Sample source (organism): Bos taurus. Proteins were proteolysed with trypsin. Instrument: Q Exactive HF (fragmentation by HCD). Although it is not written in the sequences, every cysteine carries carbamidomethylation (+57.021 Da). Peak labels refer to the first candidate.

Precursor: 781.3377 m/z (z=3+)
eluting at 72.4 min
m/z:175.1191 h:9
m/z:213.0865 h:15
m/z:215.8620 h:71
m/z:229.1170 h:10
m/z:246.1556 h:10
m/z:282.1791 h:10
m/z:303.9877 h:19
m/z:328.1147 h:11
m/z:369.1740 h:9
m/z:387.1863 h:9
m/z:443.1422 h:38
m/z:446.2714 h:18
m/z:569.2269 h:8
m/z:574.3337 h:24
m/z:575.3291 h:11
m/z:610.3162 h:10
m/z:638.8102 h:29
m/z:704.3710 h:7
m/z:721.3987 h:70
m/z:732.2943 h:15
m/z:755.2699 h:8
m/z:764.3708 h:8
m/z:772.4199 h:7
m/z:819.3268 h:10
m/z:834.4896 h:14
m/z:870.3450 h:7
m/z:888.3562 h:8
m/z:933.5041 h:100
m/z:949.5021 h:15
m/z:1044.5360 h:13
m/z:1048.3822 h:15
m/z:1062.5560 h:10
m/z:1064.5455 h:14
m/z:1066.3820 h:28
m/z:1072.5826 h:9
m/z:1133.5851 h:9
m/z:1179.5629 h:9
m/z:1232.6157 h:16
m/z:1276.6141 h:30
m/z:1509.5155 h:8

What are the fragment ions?
y1	175.1191
internal-PD	213.0865
internal-DI	229.1170
y2	246.1556
internal-PDD	328.1147
internal-PDDD	443.1422
y4	446.2714
b6	569.2269
y5	574.3337
y11++	638.8102
y6-NH3	704.3710
y6	721.3987
b7	732.2943
b8	819.3268
y7	834.4896
b9-H2O	888.3562
y8	949.5021
b10-H2O	1048.3822
y9	1064.5455
b10	1066.3820
y10	1179.5629
y11	1276.6141

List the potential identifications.
SGSAHEYSSCPDDDIFQSLAR
Reliability: very strong, 99%
Other possibilities: -

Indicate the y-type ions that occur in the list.
y1, y2, y4, y5, y6, y7, y8, y9, y10 and y11.

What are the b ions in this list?
b6, b7, b8 and b10.

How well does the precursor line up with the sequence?
Calculation gives m/z 781.3378, hence an error of -0.2 ppm.